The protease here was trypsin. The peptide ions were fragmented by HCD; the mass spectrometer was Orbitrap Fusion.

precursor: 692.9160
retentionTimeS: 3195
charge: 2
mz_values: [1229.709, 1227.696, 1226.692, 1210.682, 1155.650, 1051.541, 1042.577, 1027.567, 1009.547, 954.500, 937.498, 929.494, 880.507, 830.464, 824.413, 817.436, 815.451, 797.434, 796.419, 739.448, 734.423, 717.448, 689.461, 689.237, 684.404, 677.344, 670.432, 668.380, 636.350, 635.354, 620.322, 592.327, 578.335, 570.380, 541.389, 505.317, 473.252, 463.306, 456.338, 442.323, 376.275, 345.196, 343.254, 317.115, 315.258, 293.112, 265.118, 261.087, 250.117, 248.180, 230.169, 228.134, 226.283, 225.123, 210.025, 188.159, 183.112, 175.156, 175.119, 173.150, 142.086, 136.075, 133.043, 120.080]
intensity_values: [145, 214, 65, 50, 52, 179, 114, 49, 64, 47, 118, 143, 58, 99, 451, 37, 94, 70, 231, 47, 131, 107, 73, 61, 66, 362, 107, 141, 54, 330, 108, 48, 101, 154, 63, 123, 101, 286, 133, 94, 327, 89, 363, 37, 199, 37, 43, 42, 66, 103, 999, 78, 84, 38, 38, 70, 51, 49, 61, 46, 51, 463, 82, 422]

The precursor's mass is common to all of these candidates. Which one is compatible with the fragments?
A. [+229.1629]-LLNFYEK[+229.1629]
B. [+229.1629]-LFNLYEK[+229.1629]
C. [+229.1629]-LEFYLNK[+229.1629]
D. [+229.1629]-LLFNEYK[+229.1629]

A - [+229.1629]-LLNFYEK[+229.1629]. b and y ions with a match: 12 for A, 8 for B, 4 for C and 8 for D.

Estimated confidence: 0.99
Fragment annotation:
120.08 → imm. F
136.08 → imm. Y
230.17 → whole tag
315.26 → a1
343.25 → b1
376.28 → y1
456.34 → b2
505.32 → y2
570.38 → b3
668.38 → y3
684.40 → p-NH3++
717.45 → b4
797.43 → y4-H2O
815.45 → y4
880.51 → b5
929.49 → y5
1009.55 → b6
1042.58 → y6